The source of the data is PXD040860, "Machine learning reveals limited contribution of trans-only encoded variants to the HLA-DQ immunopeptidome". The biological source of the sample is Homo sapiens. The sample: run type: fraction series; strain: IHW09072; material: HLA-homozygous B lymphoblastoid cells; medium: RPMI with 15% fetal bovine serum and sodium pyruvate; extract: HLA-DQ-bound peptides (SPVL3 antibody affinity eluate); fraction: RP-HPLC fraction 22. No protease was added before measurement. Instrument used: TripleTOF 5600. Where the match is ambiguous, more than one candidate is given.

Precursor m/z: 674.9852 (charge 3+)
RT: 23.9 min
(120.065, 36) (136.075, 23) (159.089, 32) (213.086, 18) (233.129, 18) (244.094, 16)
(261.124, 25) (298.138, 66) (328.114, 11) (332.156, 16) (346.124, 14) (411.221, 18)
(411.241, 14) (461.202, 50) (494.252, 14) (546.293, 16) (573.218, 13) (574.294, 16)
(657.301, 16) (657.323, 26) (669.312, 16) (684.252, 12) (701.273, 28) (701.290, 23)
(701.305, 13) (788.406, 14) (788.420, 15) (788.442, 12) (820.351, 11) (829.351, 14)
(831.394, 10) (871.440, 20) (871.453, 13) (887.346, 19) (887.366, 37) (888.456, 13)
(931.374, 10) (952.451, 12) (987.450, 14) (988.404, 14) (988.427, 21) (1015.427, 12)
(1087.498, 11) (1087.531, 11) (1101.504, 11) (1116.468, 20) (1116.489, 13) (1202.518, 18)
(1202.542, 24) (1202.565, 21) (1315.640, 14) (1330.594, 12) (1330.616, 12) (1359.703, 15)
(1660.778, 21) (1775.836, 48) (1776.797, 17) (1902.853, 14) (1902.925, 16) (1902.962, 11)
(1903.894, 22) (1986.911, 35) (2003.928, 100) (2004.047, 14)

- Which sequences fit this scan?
  * YPAEITLTWQRDGEDQT | 99%

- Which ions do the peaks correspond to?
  {"y1": 120.065, "imm. Y": 136.075, "imm. W": 159.089, "a2": 233.129, "b2": 261.124, "internal PAE": 298.138, "b3": 332.156, "y3-17": 346.124, "b4": 461.202, "a5": 546.293, "b5": 574.294, "b6-18": 657.323, "precursor-17^3+": 669.312, "b7": 788.420, "y7": 820.351, "b8-18": 871.453, "y8-17": 931.374, "b16^2+": 952.451, "y9-18": 1116.468, "y11-18": 1330.594, "b11": 1359.703, "b14": 1660.778, "b15": 1775.836, "b16": 1903.894}

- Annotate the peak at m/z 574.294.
  The ion at m/z 574.294 is b5, corresponding to the first 5 residues (YPAEI), charge 1+.